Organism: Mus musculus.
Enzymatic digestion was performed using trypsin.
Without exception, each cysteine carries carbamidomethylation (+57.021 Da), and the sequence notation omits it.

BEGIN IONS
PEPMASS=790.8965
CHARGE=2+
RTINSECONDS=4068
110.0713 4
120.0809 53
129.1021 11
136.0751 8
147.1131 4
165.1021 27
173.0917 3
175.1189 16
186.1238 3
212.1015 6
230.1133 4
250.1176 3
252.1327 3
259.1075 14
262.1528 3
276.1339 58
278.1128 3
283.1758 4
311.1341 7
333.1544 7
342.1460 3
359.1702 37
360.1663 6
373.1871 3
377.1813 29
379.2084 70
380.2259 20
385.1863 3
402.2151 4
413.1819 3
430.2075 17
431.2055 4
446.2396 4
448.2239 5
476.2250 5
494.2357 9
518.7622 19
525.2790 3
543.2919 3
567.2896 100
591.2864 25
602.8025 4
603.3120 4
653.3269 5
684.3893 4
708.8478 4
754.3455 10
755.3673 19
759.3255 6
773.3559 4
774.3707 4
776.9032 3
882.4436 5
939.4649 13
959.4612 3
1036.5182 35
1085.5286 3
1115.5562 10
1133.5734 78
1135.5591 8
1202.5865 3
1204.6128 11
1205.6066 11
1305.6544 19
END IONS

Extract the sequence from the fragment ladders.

Precursor m/z = 790.8965, charge = 2+, neutral mass = 1579.778 Da.

y ladder, read from the C-terminal end, beginning with water plus a proton (19.018):
y1 175.1189: +156.1011 = R
y3 379.2084: +204.0895 = maybe F + G; order not shown
y4 494.2357: +115.0273 = a gap consistent with D
y5 591.2864: +97.0507 = P
y6 754.3455: +163.0591 = Y
y7 882.4436: +128.0981 = K
y8 939.4649: +57.0213 = G
y9 1036.5182: +97.0533 = P
y10 1133.5734: +97.0552 = P
y11 1204.6128: +71.0394 = A
y12 1305.6544: +101.0416 = T
The gap from the last y ion to the whole peptide (MH+) is 275.13, which corresponds to maybe F + Q, or K + M(+15.99); order not shown

b series from the N-terminal end, starting value H+ (1.007):
b2 276.1339: +275.1266 = maybe F + Q, or K + M(+15.99); order not shown
b3 377.1813: +101.0474 = T
b4 448.2239: +71.0426 = A
b? 1202.5865: +754.3626 = residues not identified by this step
Gap from the last b ion to MH+ - H2O: 360.19 = residues not identified by this step

That gives {275.1266}TAPPGKYP{115.0273}{204.0895}R; these steps do not settle the rest.

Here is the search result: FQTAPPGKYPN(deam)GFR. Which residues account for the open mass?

FQ accounts for the 275.1266 gap (calc. 275.127).
N(deam) accounts for the 115.0273 gap (calc. 115.027).
GF accounts for the 204.0895 gap (calc. 204.090).
The peptide's calculated mass is 1579.778 Da.

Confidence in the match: 99%
Identified fragments: y1 +R 175.1189 | y3 +GF 379.2084 | y4 +N(deam) 494.2357 | y5 +P 591.2864 | y6 +Y 754.3455 | y7 +K 882.4436 | y8 +G 939.4649 | y9 +P 1036.5182 | y9^2 518.7622 | y10 +P 1133.5734 | y10^2 567.2896 | y11 +A 1204.6128 | y11^2 602.8025 | y12 +T 1305.6544 | y12^2 653.3269 | b2 +FQ 276.1339 | b3 +T 377.1813 | b4 +A 448.2239 | b11 1202.5865 | y4-H2O 476.2250 | y13-NH3^2 708.8478 | b2-NH3 259.1075 | b3-H2O 359.1702 | b4-H2O 430.2075 | int. TA 173.0917 | int. GK 186.1238 | int. QT-H2O 212.1015 | int. QT 230.1133 | int. PPG 252.1327 | int. PGK 283.1758 | int. PPGK 380.2259 | int. PGKY 446.2396 | int. PPGKY 543.2919 | Imm-F 120.0809 | Imm-Y 136.0751 | y11 13C 1205.6066